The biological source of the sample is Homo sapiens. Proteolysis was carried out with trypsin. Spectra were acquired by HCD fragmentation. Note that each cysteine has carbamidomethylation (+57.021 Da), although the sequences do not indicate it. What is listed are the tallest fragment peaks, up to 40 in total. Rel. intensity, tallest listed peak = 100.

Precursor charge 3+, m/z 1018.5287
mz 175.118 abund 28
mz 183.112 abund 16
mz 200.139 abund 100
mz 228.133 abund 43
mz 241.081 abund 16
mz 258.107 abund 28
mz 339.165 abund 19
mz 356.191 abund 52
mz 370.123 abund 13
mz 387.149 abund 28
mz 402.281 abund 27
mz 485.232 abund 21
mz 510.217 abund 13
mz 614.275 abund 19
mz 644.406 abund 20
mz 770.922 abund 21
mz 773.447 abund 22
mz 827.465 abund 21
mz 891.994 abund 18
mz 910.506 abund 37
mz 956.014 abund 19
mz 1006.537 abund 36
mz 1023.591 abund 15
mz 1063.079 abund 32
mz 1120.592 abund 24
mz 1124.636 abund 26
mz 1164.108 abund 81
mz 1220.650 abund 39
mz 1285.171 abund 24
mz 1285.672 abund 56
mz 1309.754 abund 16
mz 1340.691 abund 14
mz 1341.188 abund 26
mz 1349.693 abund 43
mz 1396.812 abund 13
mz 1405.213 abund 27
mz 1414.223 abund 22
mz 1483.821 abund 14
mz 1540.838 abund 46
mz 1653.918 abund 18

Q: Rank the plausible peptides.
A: NLQEEISDLTEQLGSSGKTIHELEKVR (0.99)

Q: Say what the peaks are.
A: y(1) (175.118), a(2) (200.139), b(2) (228.133), internal-QE (258.107), b(3)-NH3 (339.165), b(3) (356.191), internal-QEE (387.149), y(3) (402.281), b(4) (485.232), b(5) (614.275), y(5) (644.406), y(14)^2 (770.922), y(6) (773.447), y(15)^2 (827.465), y(7) (910.506), y(17)^2 (956.014), y(18)^2 (1006.537), y(8) (1023.591), y(19)^2 (1063.079), y(20)^2 (1120.592), y(9) (1124.636), y(21)^2 (1164.108), y(22)^2 (1220.650), y(23)^2 (1285.171), y(23)^2+i (1285.672), y(11) (1309.754), y(24)-H2O^2 (1340.691), y(24)-NH3^2 (1341.188), y(24)^2 (1349.693), y(25)-NH3^2 (1405.213), y(13) (1483.821), y(14) (1540.838), y(15) (1653.918)

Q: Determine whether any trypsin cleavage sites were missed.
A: Missed cleavage count: 2; located after K18 and K25.

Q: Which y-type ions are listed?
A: y1, y3, y5, y6, y7, y8, y9, y11, y13, y14, y15, y17, y18, y19, y20, y21, y22, y23 and y24.

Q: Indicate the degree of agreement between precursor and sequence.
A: Since the calculated m/z is 1018.5298, the error works out to -1.1 ppm.